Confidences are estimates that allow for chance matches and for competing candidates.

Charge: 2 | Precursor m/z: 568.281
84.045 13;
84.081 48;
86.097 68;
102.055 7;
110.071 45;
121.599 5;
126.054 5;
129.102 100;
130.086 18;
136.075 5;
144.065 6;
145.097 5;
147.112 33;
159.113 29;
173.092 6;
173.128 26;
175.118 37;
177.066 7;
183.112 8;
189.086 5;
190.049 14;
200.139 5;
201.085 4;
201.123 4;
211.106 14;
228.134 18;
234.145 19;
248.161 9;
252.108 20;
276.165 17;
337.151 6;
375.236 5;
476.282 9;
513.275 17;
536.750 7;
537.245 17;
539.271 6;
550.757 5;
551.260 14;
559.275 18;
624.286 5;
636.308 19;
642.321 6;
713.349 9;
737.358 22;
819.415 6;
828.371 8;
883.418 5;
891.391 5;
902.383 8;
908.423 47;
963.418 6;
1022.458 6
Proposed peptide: LNGNTC(cam)TVTR, 0.99
Mods: carbamidomethylation on C6 | Chemical formula: C44H78N16O17S | Stretches of unproven order: G3-N4
Ion assignments: Imm-L/I (86.097), y(8) (908.423), y(1) (175.118), y(6) (737.358), y(5) (636.308), b(2) (228.134), prec-H2O(2+) (559.275), y(2) (276.165), b(2)-NH3 (211.106), y(4) (476.282), y(9) (1022.458), y(8)-NH3 (891.391), a(2) (200.139), y(3) (375.236)

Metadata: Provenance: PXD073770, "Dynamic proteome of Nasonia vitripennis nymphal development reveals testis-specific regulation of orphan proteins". This sample is of Nasonia vitripennis origin. Enzyme used for proteolysis: trypsin. The instrument in this experiment was Q Exactive HF.